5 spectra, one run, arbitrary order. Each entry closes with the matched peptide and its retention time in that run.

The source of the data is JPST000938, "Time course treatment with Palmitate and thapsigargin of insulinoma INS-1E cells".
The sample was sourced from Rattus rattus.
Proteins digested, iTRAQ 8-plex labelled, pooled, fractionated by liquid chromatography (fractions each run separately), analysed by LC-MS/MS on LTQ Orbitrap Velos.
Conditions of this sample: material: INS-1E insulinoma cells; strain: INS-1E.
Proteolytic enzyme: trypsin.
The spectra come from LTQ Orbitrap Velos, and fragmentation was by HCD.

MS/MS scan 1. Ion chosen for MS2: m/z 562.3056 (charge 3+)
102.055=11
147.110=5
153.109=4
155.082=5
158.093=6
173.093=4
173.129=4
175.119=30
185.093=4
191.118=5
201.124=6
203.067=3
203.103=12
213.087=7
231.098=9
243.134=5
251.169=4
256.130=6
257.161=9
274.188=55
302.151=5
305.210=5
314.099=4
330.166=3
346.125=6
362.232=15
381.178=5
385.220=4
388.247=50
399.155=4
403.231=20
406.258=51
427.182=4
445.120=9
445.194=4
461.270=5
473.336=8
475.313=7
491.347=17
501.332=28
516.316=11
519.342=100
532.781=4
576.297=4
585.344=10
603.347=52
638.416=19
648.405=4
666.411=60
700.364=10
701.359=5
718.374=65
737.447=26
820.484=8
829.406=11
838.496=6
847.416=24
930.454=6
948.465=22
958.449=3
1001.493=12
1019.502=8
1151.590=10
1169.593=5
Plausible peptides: {"[+304.2054]-TLFATEDSLEVR": "very strong"}
Peak assignments: immonium E at 102.055, int(AT-H2O) at 155.082, y(1)-NH3+ at 158.093, int(AT) at 173.093, int(SL-CO) at 173.129, y(1)+ at 175.119, int(SL) at 201.124, int(DS) at 203.067, int(TE-CO) at 203.103, int(TE-H2O) at 213.087, int(TE) at 231.098, int(LE) at 243.134, y(2)-NH3+ at 257.161, y(2)+ at 274.188, cleaved tag at 305.210, int(SLE) at 330.166, int(TED) at 346.125, y(3)-H2O+ at 385.220, y(3)+ at 403.231, b(1)+ at 406.258, int(EDSL) at 445.194, a(2)+ at 491.347, b(2)-H2O+ at 501.332, y(4)+ at 516.316, b(2)+ at 519.342, y(5)+ at 603.347, a(3)+ at 638.416, b(3)-H2O+ at 648.405, b(3)+ at 666.411, y(6)-H2O+ at 700.364, y(6)-H2O+ isotope at 701.359, y(6)+ at 718.374, b(4)+ at 737.447, b(5)-H2O+ at 820.484, y(7)-H2O+ at 829.406, b(5)+ at 838.496, y(7)+ at 847.416, y(8)-H2O+ at 930.454, y(8)+ at 948.465, y(9)-H2O+ at 1001.493, y(9)+ at 1019.502, b(8)-H2O+ at 1151.590, b(8)+ at 1169.593
Elution time: 49.6 minutes

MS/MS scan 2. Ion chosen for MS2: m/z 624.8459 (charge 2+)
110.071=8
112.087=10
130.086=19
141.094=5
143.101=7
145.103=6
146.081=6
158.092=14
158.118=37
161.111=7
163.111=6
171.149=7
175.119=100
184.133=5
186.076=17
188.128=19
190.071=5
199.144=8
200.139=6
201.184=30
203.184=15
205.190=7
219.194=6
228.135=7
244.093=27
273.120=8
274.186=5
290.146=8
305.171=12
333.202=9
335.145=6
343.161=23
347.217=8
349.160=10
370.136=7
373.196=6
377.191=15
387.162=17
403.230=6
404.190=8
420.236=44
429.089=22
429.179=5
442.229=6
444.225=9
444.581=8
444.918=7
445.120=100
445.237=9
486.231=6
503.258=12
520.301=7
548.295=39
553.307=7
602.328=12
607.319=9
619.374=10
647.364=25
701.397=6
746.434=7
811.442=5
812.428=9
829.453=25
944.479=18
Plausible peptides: {"[+304.2054]-DQVVVNDR": "very strong"}
Peak assignments: immonium R-NH3 at 112.087, y(1)-NH3+ at 158.092, y(1)+ at 175.119, y(2)-NH3+ at 273.120, y(2)+ at 290.146, y(3)-NH3+ at 387.162, y(3)+ at 404.190, b(1)+ at 420.236, y(4)-NH3+ at 486.231, y(4)+ at 503.258, a(2)+ at 520.301, b(2)+ at 548.295, y(5)+ at 602.328, a(3)+ at 619.374, b(3)+ at 647.364, y(6)+ at 701.397, b(4)+ at 746.434, y(7)-H2O+ at 811.442, y(7)-NH3+ at 812.428, y(7)+ at 829.453
Elution time: 15.4 minutes

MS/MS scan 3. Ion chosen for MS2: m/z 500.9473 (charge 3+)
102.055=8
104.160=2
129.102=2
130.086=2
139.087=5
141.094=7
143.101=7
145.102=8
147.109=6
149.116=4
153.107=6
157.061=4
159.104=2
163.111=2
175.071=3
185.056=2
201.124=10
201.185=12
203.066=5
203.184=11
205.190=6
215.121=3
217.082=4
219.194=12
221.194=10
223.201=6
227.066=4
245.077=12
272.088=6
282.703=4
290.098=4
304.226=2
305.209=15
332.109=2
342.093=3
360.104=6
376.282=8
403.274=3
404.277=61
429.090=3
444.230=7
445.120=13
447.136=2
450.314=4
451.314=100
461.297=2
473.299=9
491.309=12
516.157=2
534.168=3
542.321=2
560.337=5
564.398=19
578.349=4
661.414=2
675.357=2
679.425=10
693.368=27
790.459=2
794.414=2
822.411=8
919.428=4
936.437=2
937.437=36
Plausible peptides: {"[+304.2054]-VSSDEDLK[+304.2054]": "very strong"}
Peak assignments: immonium E at 102.055, int(SS-H2O) at 157.061, int(SS) at 175.071, int(SD-H2O) at 185.056, int(SD) at 203.066, int(DE-CO) at 217.082, int(DE-H2O) at 227.066, int(DE) at 245.077, int(SSD-H2O) at 272.088, y(2)++ at 282.703, int(SSD) at 290.098, cleaved tag at 305.209, int(SDE) at 332.109, int(DED-H2O) at 342.093, int(DED) at 360.104, a(1)+ at 376.282, b(1)+ at 404.277, int(SDED) at 447.136, y(1)+ at 451.314, b(2)-H2O+ at 473.299, b(2)+ at 491.309, b(3)-H2O+ at 560.337, y(2)+ at 564.398, y(3)-H2O+ at 661.414, b(4)-H2O+ at 675.357, y(3)+ at 679.425, b(4)+ at 693.368, y(4)-H2O+ at 790.459, a(5)+ at 794.414, b(5)+ at 822.411, b(6)-H2O+ at 919.428, b(6)+ at 937.437
Elution time: 25.4 minutes

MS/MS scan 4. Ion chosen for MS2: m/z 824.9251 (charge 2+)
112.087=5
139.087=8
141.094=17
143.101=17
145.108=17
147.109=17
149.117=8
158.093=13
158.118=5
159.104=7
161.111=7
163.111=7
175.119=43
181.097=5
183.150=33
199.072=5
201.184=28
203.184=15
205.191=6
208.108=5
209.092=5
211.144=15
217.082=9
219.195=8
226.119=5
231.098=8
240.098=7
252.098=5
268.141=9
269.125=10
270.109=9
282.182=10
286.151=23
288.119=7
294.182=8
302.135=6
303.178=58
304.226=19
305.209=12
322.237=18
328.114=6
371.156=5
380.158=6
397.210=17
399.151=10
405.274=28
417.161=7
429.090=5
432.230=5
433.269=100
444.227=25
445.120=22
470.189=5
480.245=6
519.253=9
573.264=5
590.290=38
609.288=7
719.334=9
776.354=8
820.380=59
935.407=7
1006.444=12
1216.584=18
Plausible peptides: {"[+304.2054]-QPIADTEASEQR": "very strong"}
Peak assignments: immonium R-NH3 at 112.087, y(1)-NH3+ at 158.093, y(1)+ at 175.119, int(PI-CO) at 183.150, int(DT-H2O) at 199.072, int(PI) at 211.144, int(DT) at 217.082, int(TE) at 231.098, int(ADT-H2O) at 270.109, int(PIA) at 282.182, y(2)-NH3+ at 286.151, int(ADT) at 288.119, int(TEA) at 302.135, y(2)+ at 303.178, cleaved tag at 305.209, int(PIAD) at 397.210, a(1)+ at 405.274, int(ADTE) at 417.161, b(1)+ at 433.269, y(4)+ at 519.253, y(5)-NH3+ at 573.264, y(5)+ at 590.290, y(6)+ at 719.334, y(7)+ at 820.380, y(8)+ at 935.407, y(9)+ at 1006.444, y(11)+ at 1216.584
Elution time: 16.6 minutes

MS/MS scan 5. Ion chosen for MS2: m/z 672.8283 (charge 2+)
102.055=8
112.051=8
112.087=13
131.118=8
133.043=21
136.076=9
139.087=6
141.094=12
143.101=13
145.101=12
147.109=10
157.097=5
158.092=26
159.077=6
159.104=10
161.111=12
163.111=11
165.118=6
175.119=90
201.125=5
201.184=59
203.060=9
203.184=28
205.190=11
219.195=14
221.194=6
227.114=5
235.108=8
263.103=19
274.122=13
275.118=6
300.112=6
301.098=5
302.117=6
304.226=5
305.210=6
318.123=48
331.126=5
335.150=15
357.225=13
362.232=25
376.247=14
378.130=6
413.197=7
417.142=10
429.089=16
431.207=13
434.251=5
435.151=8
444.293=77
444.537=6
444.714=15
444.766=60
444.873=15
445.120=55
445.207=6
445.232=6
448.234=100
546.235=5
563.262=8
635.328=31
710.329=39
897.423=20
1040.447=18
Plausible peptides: {"[+304.2054]-GTGDFDLC[+57.0215]R": "very strong"}
Peak assignments: immonium R-NH3 at 112.087, immonium C(cam) at 133.043, y(1)-NH3+ at 158.092, y(1)+ at 175.119, cleaved tag at 305.210, y(2)-NH3+ at 318.123, y(2)+ at 335.150, b(1)+ at 362.232, int(DFD) at 378.130, y(3)-NH3+ at 431.207, int(GDFD) at 435.151, y(3)+ at 448.234, y(4)-NH3+ at 546.235, y(4)+ at 563.262, b(4)+ at 635.328, y(5)+ at 710.329, b(6)+ at 897.423
Elution time: 35.9 minutes